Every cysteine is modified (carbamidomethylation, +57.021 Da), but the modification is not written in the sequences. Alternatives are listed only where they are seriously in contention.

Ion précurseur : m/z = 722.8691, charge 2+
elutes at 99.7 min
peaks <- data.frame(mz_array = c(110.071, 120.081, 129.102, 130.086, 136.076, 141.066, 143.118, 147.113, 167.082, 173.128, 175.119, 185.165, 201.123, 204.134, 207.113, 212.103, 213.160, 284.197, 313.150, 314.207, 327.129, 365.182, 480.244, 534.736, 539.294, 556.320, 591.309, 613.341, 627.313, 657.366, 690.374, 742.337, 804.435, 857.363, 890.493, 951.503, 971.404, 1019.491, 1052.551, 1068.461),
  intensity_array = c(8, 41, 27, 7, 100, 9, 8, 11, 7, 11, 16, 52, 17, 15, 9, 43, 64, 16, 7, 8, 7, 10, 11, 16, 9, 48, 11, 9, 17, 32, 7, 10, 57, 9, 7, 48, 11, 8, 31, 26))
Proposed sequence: GTAYTFFTPGNLR
ID confidence: 45%
Could also be: GTAYTFFTPGNIR (45%)
Assigned peaks under the best match:
m/z 175.119: y1 +R
m/z 556.320: y5
m/z 657.366: y6 +T
m/z 804.435: y7 +F
m/z 951.503: y8 +F
m/z 1052.551: y9 +T
m/z 539.294: y5-NH3
m/z 141.066: b2-H2O
m/z 212.103: b3-H2O
m/z 120.081: imm(F)
m/z 136.076: imm(Y)

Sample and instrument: The sample is from Dicentrarchus labrax. The proteins underwent trypsin digestion. The mass spectrometer was Q Exactive.